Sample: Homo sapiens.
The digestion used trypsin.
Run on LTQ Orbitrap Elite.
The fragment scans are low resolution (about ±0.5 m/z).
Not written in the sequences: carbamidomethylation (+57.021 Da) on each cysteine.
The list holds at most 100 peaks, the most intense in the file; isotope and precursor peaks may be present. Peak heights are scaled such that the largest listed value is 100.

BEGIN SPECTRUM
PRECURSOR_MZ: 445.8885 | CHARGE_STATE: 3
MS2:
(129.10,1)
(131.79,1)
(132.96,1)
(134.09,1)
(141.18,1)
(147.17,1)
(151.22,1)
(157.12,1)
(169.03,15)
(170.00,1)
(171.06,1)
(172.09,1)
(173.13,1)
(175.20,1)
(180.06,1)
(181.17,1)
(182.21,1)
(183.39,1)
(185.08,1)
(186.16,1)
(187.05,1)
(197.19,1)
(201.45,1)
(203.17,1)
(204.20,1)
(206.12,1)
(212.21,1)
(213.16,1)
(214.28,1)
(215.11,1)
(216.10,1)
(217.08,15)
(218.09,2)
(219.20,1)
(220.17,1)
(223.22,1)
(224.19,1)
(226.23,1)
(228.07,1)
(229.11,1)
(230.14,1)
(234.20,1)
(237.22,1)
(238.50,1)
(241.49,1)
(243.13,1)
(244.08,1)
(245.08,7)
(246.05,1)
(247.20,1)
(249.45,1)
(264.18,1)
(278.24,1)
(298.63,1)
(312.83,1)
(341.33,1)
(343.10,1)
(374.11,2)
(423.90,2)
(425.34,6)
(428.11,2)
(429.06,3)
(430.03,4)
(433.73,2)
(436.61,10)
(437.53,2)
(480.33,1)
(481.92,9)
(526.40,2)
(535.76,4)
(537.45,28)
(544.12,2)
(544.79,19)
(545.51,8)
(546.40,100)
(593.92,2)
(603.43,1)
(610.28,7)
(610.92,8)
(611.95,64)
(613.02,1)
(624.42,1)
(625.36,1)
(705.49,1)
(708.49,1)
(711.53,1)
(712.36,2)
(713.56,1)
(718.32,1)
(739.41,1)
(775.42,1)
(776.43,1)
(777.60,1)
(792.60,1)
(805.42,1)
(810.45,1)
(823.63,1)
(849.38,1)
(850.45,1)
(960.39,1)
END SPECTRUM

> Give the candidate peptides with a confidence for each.
LMELHGEGSSSGK[Label:2H(4)]
Estimated confidence: firm

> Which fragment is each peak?
- 217.08: a2
- 245.08: b2
- 374.11: b3
- 481.92: y10++
- 537.45: y11-H2O++
- 546.40: y11++
- 611.95: y12++
- 712.36: y8

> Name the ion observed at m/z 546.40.
Peak at m/z 546.40, assigned y11++: the last 11 residues (ELHGEGSSSGK), charge 2+.

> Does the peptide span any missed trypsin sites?
None present.

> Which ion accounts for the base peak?
The signal at m/z 546.40 is annotated y11++: the last 11 residues (ELHGEGSSSGK), charge 2+.